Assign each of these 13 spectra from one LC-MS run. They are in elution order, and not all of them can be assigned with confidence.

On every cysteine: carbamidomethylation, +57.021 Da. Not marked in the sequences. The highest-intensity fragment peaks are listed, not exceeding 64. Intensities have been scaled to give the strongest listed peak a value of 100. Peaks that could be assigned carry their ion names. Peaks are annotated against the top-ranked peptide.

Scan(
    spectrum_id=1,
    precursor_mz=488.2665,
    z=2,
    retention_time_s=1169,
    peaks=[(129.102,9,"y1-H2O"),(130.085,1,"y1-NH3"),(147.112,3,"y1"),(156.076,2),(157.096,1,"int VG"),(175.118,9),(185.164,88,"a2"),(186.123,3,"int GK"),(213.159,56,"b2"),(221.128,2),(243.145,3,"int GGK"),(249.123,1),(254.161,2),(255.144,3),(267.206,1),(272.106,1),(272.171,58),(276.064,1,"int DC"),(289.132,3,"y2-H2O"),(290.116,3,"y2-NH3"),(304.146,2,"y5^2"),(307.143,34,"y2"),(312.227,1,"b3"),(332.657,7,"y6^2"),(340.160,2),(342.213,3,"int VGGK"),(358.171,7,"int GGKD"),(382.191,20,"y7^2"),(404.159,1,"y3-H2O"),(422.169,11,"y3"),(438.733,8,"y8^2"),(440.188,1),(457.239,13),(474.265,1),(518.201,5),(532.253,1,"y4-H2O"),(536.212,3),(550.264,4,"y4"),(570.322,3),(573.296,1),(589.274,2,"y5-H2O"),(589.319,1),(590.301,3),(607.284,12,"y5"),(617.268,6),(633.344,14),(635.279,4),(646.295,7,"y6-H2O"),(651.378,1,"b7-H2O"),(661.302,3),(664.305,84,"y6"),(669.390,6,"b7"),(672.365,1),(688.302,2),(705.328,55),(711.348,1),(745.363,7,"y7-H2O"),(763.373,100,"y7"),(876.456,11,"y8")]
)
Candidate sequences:
1. VLVGGKDCK | 99%
Mods: only the fixed ones; Order taken from the database: none

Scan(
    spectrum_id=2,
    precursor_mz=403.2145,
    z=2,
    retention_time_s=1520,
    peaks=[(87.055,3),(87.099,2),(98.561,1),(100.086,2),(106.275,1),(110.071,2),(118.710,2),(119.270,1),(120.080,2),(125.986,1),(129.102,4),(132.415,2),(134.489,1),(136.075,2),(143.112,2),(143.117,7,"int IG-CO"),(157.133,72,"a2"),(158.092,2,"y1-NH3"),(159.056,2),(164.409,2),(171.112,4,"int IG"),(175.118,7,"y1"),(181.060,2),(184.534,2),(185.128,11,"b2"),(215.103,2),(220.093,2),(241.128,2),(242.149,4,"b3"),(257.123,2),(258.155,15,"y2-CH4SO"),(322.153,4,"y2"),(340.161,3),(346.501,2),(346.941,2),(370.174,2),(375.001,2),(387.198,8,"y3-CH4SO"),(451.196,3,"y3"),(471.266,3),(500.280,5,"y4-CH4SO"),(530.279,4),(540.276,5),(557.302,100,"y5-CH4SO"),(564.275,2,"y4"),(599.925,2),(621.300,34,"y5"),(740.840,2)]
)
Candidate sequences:
1. AIGLEM[Oxidation]R | 99%
Mods: oxidation on M6; Order taken from the database: A1-I2

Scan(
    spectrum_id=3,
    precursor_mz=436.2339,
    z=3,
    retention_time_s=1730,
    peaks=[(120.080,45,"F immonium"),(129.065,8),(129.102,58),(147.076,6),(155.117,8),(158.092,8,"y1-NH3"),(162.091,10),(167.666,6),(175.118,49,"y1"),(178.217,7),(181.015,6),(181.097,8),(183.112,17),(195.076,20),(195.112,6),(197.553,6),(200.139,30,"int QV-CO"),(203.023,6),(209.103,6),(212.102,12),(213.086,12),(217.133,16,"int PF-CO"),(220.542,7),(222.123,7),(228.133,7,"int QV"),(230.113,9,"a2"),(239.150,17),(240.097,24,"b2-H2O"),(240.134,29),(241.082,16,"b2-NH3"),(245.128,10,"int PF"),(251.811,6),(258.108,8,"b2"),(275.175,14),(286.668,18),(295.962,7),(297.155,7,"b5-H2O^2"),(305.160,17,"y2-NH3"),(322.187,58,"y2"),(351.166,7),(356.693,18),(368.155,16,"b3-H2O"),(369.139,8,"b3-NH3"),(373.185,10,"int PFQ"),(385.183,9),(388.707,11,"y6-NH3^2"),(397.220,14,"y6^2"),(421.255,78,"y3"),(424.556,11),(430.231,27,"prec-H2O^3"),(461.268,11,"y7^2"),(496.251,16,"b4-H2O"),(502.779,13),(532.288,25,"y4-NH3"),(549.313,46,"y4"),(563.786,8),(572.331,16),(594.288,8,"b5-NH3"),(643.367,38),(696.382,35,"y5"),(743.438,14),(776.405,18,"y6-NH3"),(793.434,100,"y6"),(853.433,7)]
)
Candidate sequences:
1. QEQKPFQVFR | 99%
Mods: none; Order taken from the database: Q1-E2

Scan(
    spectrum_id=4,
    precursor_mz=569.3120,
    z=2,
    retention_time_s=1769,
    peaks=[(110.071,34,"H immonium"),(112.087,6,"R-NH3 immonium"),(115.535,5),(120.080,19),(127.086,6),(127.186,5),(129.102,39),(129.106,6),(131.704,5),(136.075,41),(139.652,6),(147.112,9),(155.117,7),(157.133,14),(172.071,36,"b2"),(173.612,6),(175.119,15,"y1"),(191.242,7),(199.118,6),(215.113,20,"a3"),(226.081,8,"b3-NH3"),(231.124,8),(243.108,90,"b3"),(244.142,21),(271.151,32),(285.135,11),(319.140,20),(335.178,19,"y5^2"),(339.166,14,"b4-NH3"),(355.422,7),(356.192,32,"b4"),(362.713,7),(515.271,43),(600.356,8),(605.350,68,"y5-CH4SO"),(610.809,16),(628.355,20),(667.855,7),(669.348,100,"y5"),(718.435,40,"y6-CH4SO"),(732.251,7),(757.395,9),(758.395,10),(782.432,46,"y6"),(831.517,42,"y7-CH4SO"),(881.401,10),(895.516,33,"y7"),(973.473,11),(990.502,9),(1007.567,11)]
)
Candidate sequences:
1. NGAILPM[Oxidation]LHR | 99%
Mods: oxidation on M7; Order taken from the database: N1-G2, P6-H9
Likely also present: RNPFIEESKHFHY, 3+, precursor 568.61. Ions: 271.151 b2, 319.140 y2, 515.271 b4, 628.355 b5, 757.395 b6, 973.473 b8

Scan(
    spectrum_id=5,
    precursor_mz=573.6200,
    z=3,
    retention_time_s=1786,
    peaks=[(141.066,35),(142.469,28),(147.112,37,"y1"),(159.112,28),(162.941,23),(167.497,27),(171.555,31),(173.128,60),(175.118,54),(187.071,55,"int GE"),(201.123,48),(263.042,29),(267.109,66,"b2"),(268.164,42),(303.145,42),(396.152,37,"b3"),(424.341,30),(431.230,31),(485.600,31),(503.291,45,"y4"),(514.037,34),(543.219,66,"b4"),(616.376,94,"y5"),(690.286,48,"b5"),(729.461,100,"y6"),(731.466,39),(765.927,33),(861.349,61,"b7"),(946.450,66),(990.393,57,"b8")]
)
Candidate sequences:
1. HEEFFNGEILNNKK | 99%
Mods: none; Order taken from the database: H1-E2, N6-G7, N11-K13

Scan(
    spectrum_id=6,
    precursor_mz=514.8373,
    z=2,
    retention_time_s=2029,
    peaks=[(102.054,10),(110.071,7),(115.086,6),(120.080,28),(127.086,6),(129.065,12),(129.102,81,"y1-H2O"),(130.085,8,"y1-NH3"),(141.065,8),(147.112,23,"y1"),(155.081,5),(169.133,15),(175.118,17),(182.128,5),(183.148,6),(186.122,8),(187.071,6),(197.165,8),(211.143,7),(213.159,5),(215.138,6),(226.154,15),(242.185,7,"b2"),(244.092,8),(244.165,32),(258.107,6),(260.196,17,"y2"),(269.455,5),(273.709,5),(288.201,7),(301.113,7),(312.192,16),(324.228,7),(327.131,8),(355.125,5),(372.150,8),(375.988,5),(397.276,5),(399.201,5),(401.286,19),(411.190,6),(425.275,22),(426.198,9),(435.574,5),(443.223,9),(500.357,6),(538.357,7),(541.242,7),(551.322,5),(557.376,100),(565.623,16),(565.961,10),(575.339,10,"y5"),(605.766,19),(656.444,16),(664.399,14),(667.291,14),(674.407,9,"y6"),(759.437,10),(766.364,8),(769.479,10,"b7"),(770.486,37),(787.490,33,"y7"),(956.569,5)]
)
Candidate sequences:
1. KILVSLDIK | 90%
Mods: none; Order taken from the database: K1-I2, S5-D7

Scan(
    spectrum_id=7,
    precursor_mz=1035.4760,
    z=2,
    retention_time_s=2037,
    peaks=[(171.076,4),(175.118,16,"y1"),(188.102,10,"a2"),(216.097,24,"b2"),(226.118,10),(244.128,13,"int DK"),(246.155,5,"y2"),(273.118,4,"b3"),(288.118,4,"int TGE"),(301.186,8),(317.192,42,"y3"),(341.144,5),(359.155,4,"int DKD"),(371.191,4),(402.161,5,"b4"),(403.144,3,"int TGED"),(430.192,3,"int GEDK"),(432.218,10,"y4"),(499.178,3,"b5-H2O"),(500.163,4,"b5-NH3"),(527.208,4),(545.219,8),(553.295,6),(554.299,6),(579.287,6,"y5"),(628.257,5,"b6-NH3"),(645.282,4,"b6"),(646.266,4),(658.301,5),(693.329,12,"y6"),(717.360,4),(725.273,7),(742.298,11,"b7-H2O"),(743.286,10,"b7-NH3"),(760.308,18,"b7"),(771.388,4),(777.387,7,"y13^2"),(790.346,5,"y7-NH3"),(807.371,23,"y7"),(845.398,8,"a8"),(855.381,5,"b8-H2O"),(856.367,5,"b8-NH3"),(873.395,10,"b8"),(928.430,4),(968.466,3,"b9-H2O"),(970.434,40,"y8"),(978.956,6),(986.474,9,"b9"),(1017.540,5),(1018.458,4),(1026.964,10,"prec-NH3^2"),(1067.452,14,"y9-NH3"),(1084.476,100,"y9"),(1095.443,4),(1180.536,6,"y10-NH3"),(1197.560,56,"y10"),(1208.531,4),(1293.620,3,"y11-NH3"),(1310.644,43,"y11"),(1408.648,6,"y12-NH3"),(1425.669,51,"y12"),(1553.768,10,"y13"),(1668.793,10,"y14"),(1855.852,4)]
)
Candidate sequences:
1. NTGEDKDLINYNNFDAAR | 99%
Mods: none; Order taken from the database: N1-T2

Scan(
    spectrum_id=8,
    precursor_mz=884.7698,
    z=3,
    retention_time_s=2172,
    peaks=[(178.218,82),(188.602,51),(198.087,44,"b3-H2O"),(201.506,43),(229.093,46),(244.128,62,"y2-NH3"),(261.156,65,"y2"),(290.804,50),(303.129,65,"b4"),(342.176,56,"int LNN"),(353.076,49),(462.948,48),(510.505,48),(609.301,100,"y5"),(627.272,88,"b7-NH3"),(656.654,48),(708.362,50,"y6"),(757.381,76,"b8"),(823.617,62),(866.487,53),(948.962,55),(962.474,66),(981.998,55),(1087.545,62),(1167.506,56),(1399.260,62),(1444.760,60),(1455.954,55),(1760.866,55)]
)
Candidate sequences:
1. ASGSLNNILDTNKGQINGM[Oxidation]VSNFNK | 60%

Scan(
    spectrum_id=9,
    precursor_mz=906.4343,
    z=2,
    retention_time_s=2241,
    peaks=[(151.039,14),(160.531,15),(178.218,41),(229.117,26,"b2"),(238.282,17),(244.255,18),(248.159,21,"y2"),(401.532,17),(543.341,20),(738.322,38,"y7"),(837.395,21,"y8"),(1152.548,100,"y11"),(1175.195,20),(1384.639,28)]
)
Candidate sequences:
1. LDLSSGSPAFVSNSSDTK | 90%
Mods: none; Order taken from the database: L1-D2, L3-S7, P8-F10, S12-D16, T17-K18

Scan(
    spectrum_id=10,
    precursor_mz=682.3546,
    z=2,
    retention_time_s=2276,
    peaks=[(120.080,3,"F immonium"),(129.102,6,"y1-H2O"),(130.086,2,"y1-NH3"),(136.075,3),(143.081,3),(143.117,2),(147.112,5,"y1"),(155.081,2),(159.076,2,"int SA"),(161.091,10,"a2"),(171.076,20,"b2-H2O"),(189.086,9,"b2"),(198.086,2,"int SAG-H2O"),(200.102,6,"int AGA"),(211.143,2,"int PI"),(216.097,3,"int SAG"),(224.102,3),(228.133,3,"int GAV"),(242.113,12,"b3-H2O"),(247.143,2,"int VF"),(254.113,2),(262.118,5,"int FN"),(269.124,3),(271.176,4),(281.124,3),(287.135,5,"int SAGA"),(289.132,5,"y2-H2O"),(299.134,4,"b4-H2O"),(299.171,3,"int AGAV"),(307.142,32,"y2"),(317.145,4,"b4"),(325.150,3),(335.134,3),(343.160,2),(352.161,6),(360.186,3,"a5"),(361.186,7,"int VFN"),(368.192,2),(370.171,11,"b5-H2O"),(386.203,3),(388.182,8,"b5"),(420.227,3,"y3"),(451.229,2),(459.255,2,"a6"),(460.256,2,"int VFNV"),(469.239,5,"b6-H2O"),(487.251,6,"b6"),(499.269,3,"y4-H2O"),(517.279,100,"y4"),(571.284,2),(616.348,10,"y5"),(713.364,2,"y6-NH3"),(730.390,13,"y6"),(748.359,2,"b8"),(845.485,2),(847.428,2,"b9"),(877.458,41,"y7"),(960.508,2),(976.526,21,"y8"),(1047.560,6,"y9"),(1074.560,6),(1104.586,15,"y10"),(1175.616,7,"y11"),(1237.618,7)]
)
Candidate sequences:
1. TSAGAVFNVPICK | 99%
Mods: only the fixed ones; Order taken from the database: T1-S2

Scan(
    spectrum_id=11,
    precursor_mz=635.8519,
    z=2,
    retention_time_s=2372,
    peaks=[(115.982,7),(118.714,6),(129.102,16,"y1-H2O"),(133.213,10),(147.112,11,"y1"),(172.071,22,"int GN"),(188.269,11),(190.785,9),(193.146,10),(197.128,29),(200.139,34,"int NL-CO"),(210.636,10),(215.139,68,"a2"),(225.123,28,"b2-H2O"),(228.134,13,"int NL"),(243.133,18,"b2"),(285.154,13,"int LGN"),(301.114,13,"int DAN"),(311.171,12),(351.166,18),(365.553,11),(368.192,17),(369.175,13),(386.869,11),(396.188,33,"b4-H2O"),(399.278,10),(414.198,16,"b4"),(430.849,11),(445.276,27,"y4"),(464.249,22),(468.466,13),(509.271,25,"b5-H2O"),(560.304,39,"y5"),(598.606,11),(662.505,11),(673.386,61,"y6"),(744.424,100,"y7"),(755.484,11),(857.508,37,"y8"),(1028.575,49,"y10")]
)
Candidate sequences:
1. ELGNLAIDANLK | 99%
Mods: none; Order taken from the database: E1-L2, G3-N4, A9-L11

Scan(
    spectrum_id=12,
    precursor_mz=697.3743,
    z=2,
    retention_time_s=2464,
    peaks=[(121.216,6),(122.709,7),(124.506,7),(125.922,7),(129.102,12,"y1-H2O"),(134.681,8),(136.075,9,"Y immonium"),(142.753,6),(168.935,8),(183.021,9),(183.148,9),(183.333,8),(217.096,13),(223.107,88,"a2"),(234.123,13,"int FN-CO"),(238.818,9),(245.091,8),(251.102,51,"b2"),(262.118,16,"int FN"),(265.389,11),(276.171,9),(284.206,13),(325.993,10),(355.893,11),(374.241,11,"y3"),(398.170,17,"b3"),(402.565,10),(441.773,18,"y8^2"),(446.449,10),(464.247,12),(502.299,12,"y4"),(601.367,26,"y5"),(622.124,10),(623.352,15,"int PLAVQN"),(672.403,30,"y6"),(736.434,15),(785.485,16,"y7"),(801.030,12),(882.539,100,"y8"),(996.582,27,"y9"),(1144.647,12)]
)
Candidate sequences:
1. SYFNPLAVQNIK | 99%
Mods: none; Order taken from the database: S1-Y2, N10-K12

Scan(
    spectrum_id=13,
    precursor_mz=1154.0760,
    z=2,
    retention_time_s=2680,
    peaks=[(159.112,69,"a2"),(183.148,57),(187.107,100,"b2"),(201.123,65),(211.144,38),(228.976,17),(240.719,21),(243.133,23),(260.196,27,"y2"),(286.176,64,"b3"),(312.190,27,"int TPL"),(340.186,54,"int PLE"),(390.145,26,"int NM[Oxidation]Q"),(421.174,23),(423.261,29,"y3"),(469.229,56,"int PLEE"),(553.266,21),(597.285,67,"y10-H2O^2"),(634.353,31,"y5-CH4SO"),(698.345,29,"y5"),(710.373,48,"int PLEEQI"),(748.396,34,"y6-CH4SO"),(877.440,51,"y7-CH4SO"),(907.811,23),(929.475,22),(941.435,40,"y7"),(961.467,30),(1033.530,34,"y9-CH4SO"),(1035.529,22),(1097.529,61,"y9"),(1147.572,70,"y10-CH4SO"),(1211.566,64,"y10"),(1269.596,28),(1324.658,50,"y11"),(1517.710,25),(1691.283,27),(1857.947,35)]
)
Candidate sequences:
1. SVVTPLEEQINGVENM[Oxidation]QYIK | 90%
Mods: oxidation on M16; Order taken from the database: S1-V2, T4-Q9, G12-V13, E14-N15, M16-Q17, I19-K20

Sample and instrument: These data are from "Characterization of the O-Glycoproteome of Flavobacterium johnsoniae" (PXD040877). Organism(s): Flavobacterium johnsoniae UW101. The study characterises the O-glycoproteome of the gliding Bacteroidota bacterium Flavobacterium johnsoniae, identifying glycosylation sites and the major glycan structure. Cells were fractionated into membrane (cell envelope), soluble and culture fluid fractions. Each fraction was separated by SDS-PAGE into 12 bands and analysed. Digestion of the proteins employed trypsin. Acquisition was done on Orbitrap Fusion Lumos.